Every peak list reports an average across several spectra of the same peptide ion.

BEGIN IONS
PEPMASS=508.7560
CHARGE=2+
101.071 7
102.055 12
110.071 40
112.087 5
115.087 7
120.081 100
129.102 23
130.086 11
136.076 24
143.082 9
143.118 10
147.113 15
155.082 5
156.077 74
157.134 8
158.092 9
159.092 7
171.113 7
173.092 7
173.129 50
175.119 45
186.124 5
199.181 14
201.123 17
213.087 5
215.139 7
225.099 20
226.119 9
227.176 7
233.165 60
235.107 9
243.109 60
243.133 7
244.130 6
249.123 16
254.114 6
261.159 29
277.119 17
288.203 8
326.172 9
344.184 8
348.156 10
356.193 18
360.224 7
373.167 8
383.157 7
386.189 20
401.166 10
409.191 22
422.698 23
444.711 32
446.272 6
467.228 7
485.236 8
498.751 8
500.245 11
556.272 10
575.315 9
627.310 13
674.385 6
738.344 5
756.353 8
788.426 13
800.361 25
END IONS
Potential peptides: {"IFEAAELSH": "99%"}
Mods: none; Elemental formula: C46H69N11O15; Bonds covered: 7 of 8; Protein match: Glutamate synthase [NADPH] small chain (gltD, P09832); Stretches of unproven order: I1-F2
Identified fragments: imm(F) = 120.081, y1 = 156.077, a2 = 233.165, y2 = 243.109, internal-LS-CO = 173.129, imm(H) = 110.071, b2 = 261.159, y2-H2O = 225.099, y3 = 356.193, internal-LS = 201.123, internal-FE = 277.119, internal-FE-CO = 249.123, y6 = 627.310, imm(E) = 102.055, parent-NH3^2+ = 500.245, internal-FEA = 348.156, internal-EAAE = 401.166, y5 = 556.272, internal-AA = 143.082, y7 = 756.353, y4 = 485.236, y4-H2O = 467.228, internal-EL-CO = 215.139, internal-EL = 243.133, internal-AA-CO = 115.087, y7-H2O = 738.344

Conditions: The sample was prepared from Escherichia coli. Fragmented by HCD.